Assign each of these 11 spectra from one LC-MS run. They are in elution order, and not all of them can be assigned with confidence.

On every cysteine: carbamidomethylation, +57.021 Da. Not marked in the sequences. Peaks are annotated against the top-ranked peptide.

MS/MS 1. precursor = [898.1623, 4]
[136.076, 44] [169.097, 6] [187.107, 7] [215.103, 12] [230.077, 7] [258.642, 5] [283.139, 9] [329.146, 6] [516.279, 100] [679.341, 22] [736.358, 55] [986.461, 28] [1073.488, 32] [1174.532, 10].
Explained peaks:
| m/z | ion |
|---|---|
| 516.279 | y(5) |
| 258.642 | y(5) 2+ |
| 679.341 | y(6) |
| 736.358 | y(7) |
| 986.461 | y(9) |
| 1073.488 | y(10) |
| 1174.532 | y(11) |
| 215.103 | b(2) |
| 329.146 | b(3) |
| 187.107 | a(2) |
| 230.077 | internal DN |
| 283.139 | internal PGQ |
| 136.076 | immonium Y |
Possible peptides:
1. VDNN[Deamidated]GGGAGGYDSYEHKPIVTPSVTSSYGYPGQSK (low)

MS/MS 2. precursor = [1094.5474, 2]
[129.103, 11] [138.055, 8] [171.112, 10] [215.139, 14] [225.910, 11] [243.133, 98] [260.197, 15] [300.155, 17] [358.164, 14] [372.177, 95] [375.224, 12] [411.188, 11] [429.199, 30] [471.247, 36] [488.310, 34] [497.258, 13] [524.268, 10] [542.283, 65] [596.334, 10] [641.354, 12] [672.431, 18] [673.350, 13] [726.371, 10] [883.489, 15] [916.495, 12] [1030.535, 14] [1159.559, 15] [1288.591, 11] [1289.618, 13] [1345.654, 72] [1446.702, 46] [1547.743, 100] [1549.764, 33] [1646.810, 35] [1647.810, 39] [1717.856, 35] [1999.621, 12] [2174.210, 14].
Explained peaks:
| m/z | ion |
|---|---|
| 260.197 | y(2) |
| 375.224 | y(3) |
| 488.310 | y(4) |
| 672.431 | y(6) |
| 916.495 | y(8) |
| 1030.535 | y(9) |
| 1345.654 | y(12) |
| 1446.702 | y(13) |
| 1547.743 | y(14) |
| 1646.810 | y(15) |
| 1717.856 | y(16) |
| 243.133 | b(2) |
| 372.177 | b(3) |
| 471.247 | b(4) |
| 542.283 | b(5) |
| 641.354 | b(6) |
| 129.103 | y(1)-H2O |
| 524.268 | b(5)-H2O |
| 215.139 | a(2) |
| 171.112 | internal VA |
| 300.155 | internal EVA |
| 358.164 | internal EEV |
| 429.199 | internal EEVA |
| 1647.810 | y(15) iso1 |
Possible peptides:
1. LEEVAVTTGEENEDAILDLK (very high)
Precursor error: +0.4 ppm
Backbone bonds with an ion: 13 of 19
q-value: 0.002
Termini: one end was not made by the enzyme

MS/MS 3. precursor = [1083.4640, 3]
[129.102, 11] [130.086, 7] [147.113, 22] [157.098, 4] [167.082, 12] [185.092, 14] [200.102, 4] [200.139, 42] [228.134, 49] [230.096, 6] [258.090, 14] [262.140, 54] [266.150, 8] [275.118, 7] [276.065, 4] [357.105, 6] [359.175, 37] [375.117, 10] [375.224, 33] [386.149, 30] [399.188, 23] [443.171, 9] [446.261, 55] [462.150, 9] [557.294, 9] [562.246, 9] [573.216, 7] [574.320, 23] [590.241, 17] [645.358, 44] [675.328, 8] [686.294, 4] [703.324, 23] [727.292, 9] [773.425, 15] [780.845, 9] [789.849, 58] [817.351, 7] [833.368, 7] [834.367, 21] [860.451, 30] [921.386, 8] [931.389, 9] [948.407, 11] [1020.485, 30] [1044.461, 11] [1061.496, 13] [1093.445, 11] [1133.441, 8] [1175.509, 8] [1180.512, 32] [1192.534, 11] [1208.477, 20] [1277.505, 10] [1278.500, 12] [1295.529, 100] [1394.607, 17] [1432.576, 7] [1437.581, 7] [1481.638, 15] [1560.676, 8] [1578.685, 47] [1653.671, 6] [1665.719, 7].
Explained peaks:
| m/z | ion |
|---|---|
| 147.113 | y(1) |
| 262.140 | y(2) |
| 375.224 | y(3) |
| 446.261 | y(4) |
| 574.320 | y(5) |
| 645.358 | y(6) |
| 860.451 | y(8) |
| 1020.485 | y(9) |
| 1180.512 | y(10) |
| 1295.529 | y(11) |
| 1394.607 | y(12) |
| 1481.638 | y(13) |
| 1578.685 | y(14) |
| 789.849 | y(14) 2+ |
| 1665.719 | y(15) |
| 833.368 | y(15) 2+ |
| 228.134 | b(2) |
| 359.175 | b(3) |
| 948.407 | b(8) |
| 1061.496 | b(9) |
| 129.102 | y(1)-H2O |
| 130.086 | y(1)-NH3 |
| 557.294 | y(5)-NH3 |
| 1278.500 | y(11)-NH3 |
| 1560.676 | y(14)-H2O |
| 780.845 | y(14)-H2O 2+ |
| 727.292 | b(6)-NH3 |
| 931.389 | b(8)-NH3 |
| 1044.461 | b(9)-NH3 |
| 200.139 | a(2) |
| 157.098 | internal SP-CO |
| 167.082 | internal SP-H2O |
| 185.092 | internal SP |
| 200.102 | internal QA |
| 230.096 | internal PC-CO |
| 258.090 | internal PC |
| 276.065 | internal DC |
| 375.117 | internal SGDD |
| 386.149 | internal PCQ |
| 399.188 | internal PSVD |
| 443.171 | internal PCQG |
| 590.241 | internal PCQGF |
| 703.324 | internal PCQGFL |
Possible peptides:
1. NLMPCQGFLM[Oxidation]SGDDSPSVDCCSQAQALDK at M+1 (high)
Backbone bonds with an ion: 18 of 28
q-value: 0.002

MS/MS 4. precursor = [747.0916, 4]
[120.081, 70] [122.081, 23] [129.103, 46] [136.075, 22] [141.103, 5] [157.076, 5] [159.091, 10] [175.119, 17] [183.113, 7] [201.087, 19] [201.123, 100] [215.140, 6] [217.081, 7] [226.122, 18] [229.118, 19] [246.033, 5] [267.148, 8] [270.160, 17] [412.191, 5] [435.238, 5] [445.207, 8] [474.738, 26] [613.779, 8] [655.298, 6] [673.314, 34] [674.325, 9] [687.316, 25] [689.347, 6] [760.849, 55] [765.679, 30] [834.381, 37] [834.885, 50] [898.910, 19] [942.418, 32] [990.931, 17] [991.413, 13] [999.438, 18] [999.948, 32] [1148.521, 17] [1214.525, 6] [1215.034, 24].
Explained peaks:
| m/z | ion |
|---|---|
| 175.119 | y(1) |
| 435.238 | y(3) |
| 474.738 | y(7) 2+ |
| 613.779 | y(9) 2+ |
| 687.316 | y(10) 2+ |
| 760.849 | y(11) 2+ |
| 834.381 | y(12) 2+ |
| 898.910 | y(13) 2+ |
| 942.418 | y(14) 2+ |
| 999.438 | y(15) 2+ |
| 229.118 | b(2) |
| 990.931 | y(15)-NH3 2+ |
| 201.123 | a(2) |
| 215.140 | internal LT |
| 217.081 | internal TD |
| 120.081 | immonium F |
| 136.075 | immonium Y |
| 159.091 | immonium W |
| 834.885 | y(12) 2+ iso1 |
| 999.948 | y(15) 2+ iso1 |
Possible peptides:
1. DLTDKDWLNSEFFFYDENRNPYR at M+1 (high)
Backbone bonds with an ion: 11 of 22
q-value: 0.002

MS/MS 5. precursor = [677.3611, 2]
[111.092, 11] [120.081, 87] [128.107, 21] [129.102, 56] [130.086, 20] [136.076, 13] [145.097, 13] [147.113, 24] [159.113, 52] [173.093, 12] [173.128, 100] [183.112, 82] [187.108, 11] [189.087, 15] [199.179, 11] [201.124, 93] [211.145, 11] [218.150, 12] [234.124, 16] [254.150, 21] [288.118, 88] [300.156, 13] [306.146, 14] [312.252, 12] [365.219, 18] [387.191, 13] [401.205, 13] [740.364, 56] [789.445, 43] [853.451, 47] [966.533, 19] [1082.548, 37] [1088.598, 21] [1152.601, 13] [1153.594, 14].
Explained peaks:
| m/z | ion |
|---|---|
| 147.113 | y(1) |
| 218.150 | y(2) |
| 365.219 | y(3) |
| 740.364 | y(6) |
| 853.451 | y(7) |
| 966.533 | y(8) |
| 1152.601 | y(10) |
| 201.124 | b(2) |
| 387.191 | b(4) |
| 129.102 | y(1)-H2O |
| 130.086 | y(1)-NH3 |
| 789.445 | y(7)-CH4SO |
| 1088.598 | y(10)-CH4SO |
| 183.112 | b(2)-H2O |
| 254.150 | b(3)-H2O |
| 173.128 | a(2) |
| 145.097 | internal TA-CO |
| 173.093 | internal TA |
| 288.118 | internal TAD |
| 300.156 | internal ADL |
| 401.205 | internal TADL |
| 120.081 | immonium F |
Possible peptides:
1. VTADLIEM[Oxidation]VFAK at M+1 (very high)
Backbone bonds with an ion: 7 of 11
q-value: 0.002

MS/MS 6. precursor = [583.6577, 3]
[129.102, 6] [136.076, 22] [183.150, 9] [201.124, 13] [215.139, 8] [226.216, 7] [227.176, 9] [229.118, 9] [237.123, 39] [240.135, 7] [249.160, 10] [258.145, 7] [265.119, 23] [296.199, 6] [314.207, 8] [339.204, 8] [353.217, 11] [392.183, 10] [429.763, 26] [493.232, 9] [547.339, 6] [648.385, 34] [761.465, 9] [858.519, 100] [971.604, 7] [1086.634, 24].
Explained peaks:
| m/z | ion |
|---|---|
| 547.339 | y(4) |
| 648.385 | y(5) |
| 761.465 | y(6) |
| 858.519 | y(7) |
| 429.763 | y(7) 2+ |
| 971.604 | y(8) |
| 1086.634 | y(9) |
| 129.102 | y(1)-H2O |
| 258.145 | a(3) |
| 201.124 | internal ID-CO |
| 215.139 | internal IT |
| 229.118 | internal ID |
| 237.123 | internal TY-CO |
| 265.119 | internal TY |
| 392.183 | internal YID |
| 493.232 | internal TYID |
| 136.076 | immonium Y |
Possible peptides:
1. N[Deamidated]GITYIDLPITFRPK (high)
Precursor error: +0.2 ppm
Backbone bonds with an ion: 6 of 14

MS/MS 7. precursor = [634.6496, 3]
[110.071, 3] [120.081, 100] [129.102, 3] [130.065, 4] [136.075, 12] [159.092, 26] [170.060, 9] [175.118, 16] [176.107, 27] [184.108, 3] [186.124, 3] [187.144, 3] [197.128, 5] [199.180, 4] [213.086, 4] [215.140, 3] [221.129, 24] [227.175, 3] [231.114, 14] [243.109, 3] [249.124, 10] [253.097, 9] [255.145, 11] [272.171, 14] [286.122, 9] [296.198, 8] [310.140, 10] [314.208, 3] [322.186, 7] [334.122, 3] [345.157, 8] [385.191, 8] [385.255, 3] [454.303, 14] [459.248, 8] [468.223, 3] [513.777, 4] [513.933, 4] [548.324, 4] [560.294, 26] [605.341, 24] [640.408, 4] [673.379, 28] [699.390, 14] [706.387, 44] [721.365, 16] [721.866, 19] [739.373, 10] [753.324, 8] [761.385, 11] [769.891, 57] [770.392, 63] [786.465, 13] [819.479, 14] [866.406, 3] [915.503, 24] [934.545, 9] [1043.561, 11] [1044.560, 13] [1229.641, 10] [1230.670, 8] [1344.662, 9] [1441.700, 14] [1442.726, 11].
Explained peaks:
| m/z | ion |
|---|---|
| 175.118 | y(1) |
| 322.186 | y(2) |
| 459.248 | y(3) |
| 560.294 | y(4) |
| 673.379 | y(5) |
| 786.465 | y(6) |
| 915.503 | y(7) |
| 1043.561 | y(8) |
| 1229.641 | y(9) |
| 1344.662 | y(10) |
| 721.365 | y(11) 2+ |
| 769.891 | y(12) 2+ |
| 249.124 | b(2) |
| 513.777 | y(8)-NH3 2+ |
| 761.385 | y(12)-NH3 2+ |
| 231.114 | b(2)-H2O |
| 345.157 | b(3)-H2O |
| 221.129 | a(2) |
| 187.144 | internal LT-CO |
| 197.128 | internal LT-H2O |
| 199.180 | internal IL-CO |
| 213.086 | internal PD |
| 215.140 | internal LT |
| 227.175 | internal IL |
| 310.140 | internal PPD |
| 753.324 | internal PPDWQE |
| 110.071 | immonium H |
| 120.081 | immonium F |
| 159.092 | immonium W |
| 721.866 | y(11) 2+ iso1 |
| 770.392 | y(12) 2+ iso1 |
| 1044.560 | y(8) iso1 |
Possible peptides:
1. FTNPPDWQEILTHFR at M+1 (very high)
Backbone bonds with an ion: 13 of 14
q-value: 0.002

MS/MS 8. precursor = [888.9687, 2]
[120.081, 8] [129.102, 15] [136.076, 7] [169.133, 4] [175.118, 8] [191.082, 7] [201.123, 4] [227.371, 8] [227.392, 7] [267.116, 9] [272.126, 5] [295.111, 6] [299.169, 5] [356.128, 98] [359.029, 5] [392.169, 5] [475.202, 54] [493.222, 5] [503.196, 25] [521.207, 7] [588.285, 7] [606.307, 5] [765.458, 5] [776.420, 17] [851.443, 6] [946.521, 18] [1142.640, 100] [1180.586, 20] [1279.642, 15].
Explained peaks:
| m/z | ion |
|---|---|
| 493.222 | y(5) |
| 606.307 | y(6) |
| 776.420 | y(8) |
| 946.521 | y(10) |
| 1142.640 | y(12) |
| 521.207 | b(4) |
| 129.102 | y(1)-H2O |
| 356.128 | b(3)-H2O |
| 503.196 | b(4)-H2O |
| 267.116 | internal M[Oxidation]F-CO |
| 295.111 | internal M[Oxidation]F |
| 120.081 | immonium F |
Possible peptides:
1. EPM[Oxidation]FIPVAVGLLDSSGK at M+1 (high)
Backbone bonds with an ion: 6 of 16
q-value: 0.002

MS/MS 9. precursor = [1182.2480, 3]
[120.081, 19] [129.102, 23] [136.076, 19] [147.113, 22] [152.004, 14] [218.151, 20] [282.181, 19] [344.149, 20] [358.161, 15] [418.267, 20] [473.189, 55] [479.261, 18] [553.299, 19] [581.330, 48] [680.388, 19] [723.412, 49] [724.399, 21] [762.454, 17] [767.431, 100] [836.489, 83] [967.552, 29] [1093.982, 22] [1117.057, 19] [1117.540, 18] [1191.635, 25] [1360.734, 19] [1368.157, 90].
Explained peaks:
| m/z | ion |
|---|---|
| 147.113 | y(1) |
| 218.151 | y(2) |
| 418.267 | y(4) |
| 581.330 | y(5) |
| 680.388 | y(6) |
| 767.431 | y(7) |
| 967.552 | y(9) |
| 282.181 | b(3) |
| 723.412 | b(8) |
| 836.489 | b(9) |
| 129.102 | y(1)-H2O |
| 553.299 | internal PIAVGD |
| 120.081 | immonium F |
| 136.076 | immonium Y |
Possible peptides:
1. APIAVGDVIPDGTVSYFDEQDQMQTVSVYSLAK at M+1 (high)
Backbone bonds with an ion: 10 of 32
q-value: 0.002

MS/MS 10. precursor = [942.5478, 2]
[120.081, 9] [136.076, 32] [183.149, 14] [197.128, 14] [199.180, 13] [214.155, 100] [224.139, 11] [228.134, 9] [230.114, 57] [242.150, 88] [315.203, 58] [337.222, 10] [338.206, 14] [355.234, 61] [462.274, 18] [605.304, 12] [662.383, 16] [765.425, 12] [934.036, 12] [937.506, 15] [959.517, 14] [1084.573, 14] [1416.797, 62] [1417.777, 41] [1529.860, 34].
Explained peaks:
| m/z | ion |
|---|---|
| 315.203 | y(3) |
| 462.274 | y(4) |
| 662.383 | y(6) |
| 1416.797 | y(14) |
| 1529.860 | y(15) |
| 765.425 | y(15) 2+ |
| 242.150 | b(2) |
| 355.234 | b(3) |
| 224.139 | b(2)-H2O |
| 337.222 | b(3)-H2O |
| 338.206 | b(3)-NH3 |
| 214.155 | a(2) |
| 934.036 | p-NH3 2+ |
| 228.134 | internal GGL |
| 120.081 | immonium F |
Possible peptides:
1. QILIN[Deamidated]GGGLLELTVFPAK (high)
Precursor error: +2.3 ppm
Backbone bonds with an ion: 6 of 17

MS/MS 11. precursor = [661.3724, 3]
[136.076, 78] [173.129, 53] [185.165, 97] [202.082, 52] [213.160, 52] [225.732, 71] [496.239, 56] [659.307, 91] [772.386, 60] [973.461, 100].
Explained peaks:
| m/z | ion |
|---|---|
| 496.239 | y(4) |
| 659.307 | y(5) |
| 772.386 | y(6) |
| 973.461 | y(8) |
| 213.160 | b(2) |
| 185.165 | a(2) |
| 202.082 | internal SN |
| 136.076 | immonium Y |
Possible peptides:
1. VLALNTAVLLSNLYDYAK at M+1 (high)
Backbone bonds with an ion: 5 of 17
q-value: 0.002

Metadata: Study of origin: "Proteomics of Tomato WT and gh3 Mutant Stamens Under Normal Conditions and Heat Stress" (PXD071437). The biological material was derived from Solanum lycopersicum. Sample details: strain: Micro-Tom; material: stamens from 10 mm floral buds. The digestion used trypsin. Run on Q Exactive.